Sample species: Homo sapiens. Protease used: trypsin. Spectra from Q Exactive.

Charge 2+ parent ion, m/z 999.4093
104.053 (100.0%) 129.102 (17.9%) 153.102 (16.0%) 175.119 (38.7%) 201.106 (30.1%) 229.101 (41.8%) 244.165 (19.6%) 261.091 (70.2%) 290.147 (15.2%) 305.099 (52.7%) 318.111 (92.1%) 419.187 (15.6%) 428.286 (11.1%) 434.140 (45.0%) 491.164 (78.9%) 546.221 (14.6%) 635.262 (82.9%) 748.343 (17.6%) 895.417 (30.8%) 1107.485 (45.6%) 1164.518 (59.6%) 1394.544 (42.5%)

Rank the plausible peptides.
[+42.0106]-MMEGLDDGPDFLSEEDR
Posterior probability: 99%
Other candidates: n/a

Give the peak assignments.
104.053 [immonium M], 175.119 [y1], 261.091 [internal ME], 290.147 [y2], 305.099 [b2], 318.111 [internal MEG], 419.187 [y3], 434.140 [b3], 491.164 [b4], 635.262 [y5], 748.343 [y6], 895.417 [y7], 1107.485 [y9], 1164.518 [y10]

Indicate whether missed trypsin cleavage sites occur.
Count: 0.

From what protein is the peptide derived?
Sorting nexin-6 (SNX6, Q9UNH7), residues 1 to 17.